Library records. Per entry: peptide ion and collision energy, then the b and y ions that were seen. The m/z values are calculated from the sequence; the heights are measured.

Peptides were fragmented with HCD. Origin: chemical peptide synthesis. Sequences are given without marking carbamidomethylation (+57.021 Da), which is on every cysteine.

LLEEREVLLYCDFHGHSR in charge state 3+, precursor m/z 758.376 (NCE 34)
456.231 [100%] (y4), 982.557 [81%] (b8),
593.290 [65%] (y5), 1095.641 [65%] (b9),
1015.416 [62%] (y8), 175.119 [57%] (y1),
740.359 [57%] (y6), 855.386 [49%] (y7),
869.473 [46%] (b7), 1178.480 [43%] (y9),
297.149 [38%] (y5++), 1533.762 [32%] (b12),
589.743 [24%] (y9++), 227.175 [22%] (b2),
262.151 [22%] (y2), 770.404 [22%] (b6),
1258.704 [22%] (b10), 399.210 [19%] (y3),
508.212 [19%] (y8++), 370.683 [16%] (y6++),
435.240 [14%] (b7++), 1080.518 [14%] (y17++),
491.782 [11%] (b8++), 752.362 [11%] (y12++),
1023.976 [11%] (y16++), 1291.564 [11%] (y10)

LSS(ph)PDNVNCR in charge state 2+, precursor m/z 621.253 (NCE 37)
662.304 [100%] (y5), 874.384 [57%] (y7),
449.193 [48%] (y3), 777.331 [38%] (y6),
548.261 [25%] (y4), 437.695 [22%] (y7++),
175.119 [12%] (y1), 335.150 [12%] (y2),
201.123 [6%] (b2), 368.122 [3%] (b3),
465.174 [2%] (b4), 1041.382 [1%] (y8)

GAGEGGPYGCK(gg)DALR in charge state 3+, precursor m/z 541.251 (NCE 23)
747.344 [100%] (y13++), 654.312 [95%] (y11++),
597.290 [22%] (y9++), 129.066 [15%] (b2),
625.801 [14%] (y10++), 718.833 [12%] (y12++),
315.130 [8%] (b4), 467.232 [7%] (y7++),
186.087 [6%] (b3), 933.457 [5%] (y7),
474.267 [4%] (y4), 359.240 [3%] (y3),
175.119 [2%] (y1), 358.706 [2%] (y5++),
438.721 [2%] (y6++), 716.405 [2%] (y5),
876.436 [2%] (y6), 288.203 [1%] (y2),
372.151 [1%] (b5), 548.764 [1%] (y8++)

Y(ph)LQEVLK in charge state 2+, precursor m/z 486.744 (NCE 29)
616.366 [100%] (y5), 147.113 [54%] (y1),
488.308 [51%] (y4), 260.197 [43%] (y2),
357.121 [24%] (b2), 729.451 [24%] (y6),
485.180 [17%] (b3), 359.265 [16%] (y3),
614.222 [13%] (b4), 713.291 [12%] (b5),
365.229 [2%] (y6++), 826.375 [1%] (b6)

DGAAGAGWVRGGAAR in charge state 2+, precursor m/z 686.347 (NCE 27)
628.834 [100%] (y14++), 244.093 [9%] (b3),
175.119 [8%] (y1), 431.236 [3%] (y5),
1197.576 [3%] (b14), 315.130 [2%] (b4),
173.056 [1%] (b2), 372.151 [1%] (b5),
443.188 [1%] (b6)

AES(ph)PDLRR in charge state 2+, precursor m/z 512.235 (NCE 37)
328.696 [100%] (y5++), 175.119 [90%] (y1),
444.304 [18%] (y3), 656.384 [18%] (y5),
201.087 [9%] (b2)

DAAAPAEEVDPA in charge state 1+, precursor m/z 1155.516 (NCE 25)
969.416 [100%] (b10), 854.389 [62%] (b9),
827.378 [60%] (y8), 755.321 [36%] (b8),
626.278 [21%] (b7), 497.235 [7%] (b6),
659.288 [7%] (y6), 898.415 [7%] (y9),
329.146 [4%] (b4), 426.198 [4%] (b5),
187.108 [3%] (y2), 258.108 [3%] (b3),
302.135 [2%] (y3)

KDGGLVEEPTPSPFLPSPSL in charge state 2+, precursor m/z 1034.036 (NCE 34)
316.187 [100%] (y3), 500.271 [35%] (y5),
403.219 [12%] (y4), 828.410 [10%] (b8),
219.134 [9%] (y2), 570.325 [6%] (b6),
1026.510 [6%] (b10), 613.356 [5%] (y6),
699.367 [5%] (b7), 471.256 [4%] (b5),
1210.595 [3%] (b12), 244.129 [2%] (b2),
857.477 [2%] (y8), 1567.800 [2%] (b15),
654.328 [1%] (b13++), 1041.562 [1%] (y10),
1454.716 [1%] (b14)

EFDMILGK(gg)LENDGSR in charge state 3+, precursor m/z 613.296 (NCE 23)
601.810 [100%] (y10++), 545.268 [71%] (y9++),
658.352 [42%] (y11++), 781.386 [30%] (y13++),
548.242 [20%] (y5), 677.285 [20%] (y6),
790.369 [13%] (y7), 723.872 [12%] (y12++),
516.757 [11%] (y8++), 395.688 [7%] (y7++),
277.118 [5%] (b2), 319.172 [5%] (y3),
434.199 [5%] (y4), 392.145 [4%] (b3),
636.270 [4%] (b5), 523.186 [3%] (b4),
274.625 [2%] (y5++), 339.146 [2%] (y6++),
749.354 [2%] (b6), 854.920 [2%] (y14++),
1089.528 [2%] (y9), 806.375 [1%] (b7)

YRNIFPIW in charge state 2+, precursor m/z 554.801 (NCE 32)
694.367 [100%] (b5), 904.504 [70%] (b7),
205.097 [48%] (y1), 547.299 [27%] (b4),
415.234 [12%] (y3), 396.214 [10%] (b6++),
347.687 [7%] (b5++), 791.420 [7%] (b6),
318.181 [5%] (y2), 274.153 [4%] (b4++),
434.215 [4%] (b3), 320.172 [2%] (b2),
562.302 [2%] (y4)